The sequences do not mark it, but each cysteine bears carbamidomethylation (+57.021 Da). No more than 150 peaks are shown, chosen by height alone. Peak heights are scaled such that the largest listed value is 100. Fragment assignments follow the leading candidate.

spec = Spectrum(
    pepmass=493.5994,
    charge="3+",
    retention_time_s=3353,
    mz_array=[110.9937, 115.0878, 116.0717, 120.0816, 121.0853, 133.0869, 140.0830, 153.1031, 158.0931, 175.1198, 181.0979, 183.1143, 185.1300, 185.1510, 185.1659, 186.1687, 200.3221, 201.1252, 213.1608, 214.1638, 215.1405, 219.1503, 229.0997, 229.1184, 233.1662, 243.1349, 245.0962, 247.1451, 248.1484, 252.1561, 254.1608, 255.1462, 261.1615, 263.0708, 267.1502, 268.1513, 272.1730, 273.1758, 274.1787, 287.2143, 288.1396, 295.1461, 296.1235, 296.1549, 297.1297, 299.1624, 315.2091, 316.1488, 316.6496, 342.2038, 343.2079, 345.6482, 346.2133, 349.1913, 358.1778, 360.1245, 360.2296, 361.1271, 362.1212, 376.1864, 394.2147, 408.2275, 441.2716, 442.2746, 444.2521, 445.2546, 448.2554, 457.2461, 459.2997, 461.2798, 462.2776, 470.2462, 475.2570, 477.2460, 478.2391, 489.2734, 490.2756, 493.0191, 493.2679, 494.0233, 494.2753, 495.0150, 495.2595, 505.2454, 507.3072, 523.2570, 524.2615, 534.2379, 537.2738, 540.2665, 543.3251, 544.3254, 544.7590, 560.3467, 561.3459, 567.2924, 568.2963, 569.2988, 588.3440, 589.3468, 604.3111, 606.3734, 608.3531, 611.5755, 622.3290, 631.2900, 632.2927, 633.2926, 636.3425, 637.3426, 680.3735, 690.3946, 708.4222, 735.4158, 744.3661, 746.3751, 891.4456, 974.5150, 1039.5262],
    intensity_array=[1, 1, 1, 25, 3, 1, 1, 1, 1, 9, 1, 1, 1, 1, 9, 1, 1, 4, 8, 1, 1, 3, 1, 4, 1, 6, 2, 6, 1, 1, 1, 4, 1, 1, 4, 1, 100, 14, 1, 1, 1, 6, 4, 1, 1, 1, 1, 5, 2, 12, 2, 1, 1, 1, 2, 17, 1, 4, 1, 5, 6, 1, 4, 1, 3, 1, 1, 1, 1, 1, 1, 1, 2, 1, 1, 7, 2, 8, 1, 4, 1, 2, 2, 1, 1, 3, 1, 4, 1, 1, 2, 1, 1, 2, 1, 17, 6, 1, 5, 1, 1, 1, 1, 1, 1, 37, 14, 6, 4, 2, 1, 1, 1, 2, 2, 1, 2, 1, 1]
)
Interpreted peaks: 175.1198 is y1, 272.1730 is y2, 534.2379 is y4, 631.2900 is y5, 316.1488 is y5++, 891.4456 is y7, 213.1608 is b2, 342.2038 is b3, 441.2716 is b4, 588.3440 is b5, 735.4158 is b6, 158.0931 is y1-NH3, 254.1608 is y2-H2O, 255.1462 is y2-NH3, 567.2924 is y5-CH4SO, 680.3735 is y6-CH4SO, 974.5150 is y8-CH4SO, 185.1659 is a2, 560.3467 is a5, 201.1252 is EV-CO internal, 215.1405 is LE-CO internal, 219.1503 is VF-CO internal, 229.1184 is EV internal, 233.1662 is FI-CO internal, 243.1349 is LE internal, 245.0962 is PM[Oxidation] internal, 247.1451 is VF internal, 261.1615 is FI internal, 263.0708 is M[Oxidation]D internal, 267.1502 is FF-CO internal, 295.1461 is FF internal, 358.1778 is EVF-H2O internal, 360.1245 is PM[Oxidation]D internal, 376.1864 is EVF internal, 394.2147 is VFF internal, 408.2275 is FFI internal, 489.2734 is LEVF internal, 523.2570 is EVFF internal, 120.0816 is immonium F, 121.0853 is immonium F isotope, 186.1687 is a2 isotope, 214.1638 is b2 isotope, 248.1484 is VF internal isotope, 268.1513 is FF-CO internal isotope, 273.1758 is y2 isotope, 274.1787 is y2 2nd isotope, 316.6496 is y5++ isotope, 343.2079 is b3 isotope, 361.1271 is PM[Oxidation]D internal isotope, 442.2746 is b4 isotope, 490.2756 is LEVF internal isotope, 524.2615 is EVFF internal isotope, 561.3459 is a5 isotope, 568.2963 is y5-CH4SO isotope, 569.2988 is y5-CH4SO 2nd isotope, 589.3468 is b5 isotope, 632.2927 is y5 isotope, 633.2926 is y5 2nd isotope
Candidates, best first:
1. VLEVFFIPM[Oxidation]DPR - very strong
Elemental formula: C70H107N15O18S
Theoretical neutral mass: 1477.7639 Da
Mass error: +8.4 ppm
Matched intensity: 85%
Bond coverage: 9 of 11
From protein: Ubiquitin carboxyl-terminal hydrolase 11 (USP11, P51784)
Location: 495-506
Neutral mass: 1477.776 Da
Residues whose order the peaks leave open: V1-L2, M9-D10

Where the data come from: The analysed material came from Homo sapiens. The protease here was trypsin. The experiment used HCD for fragmentation.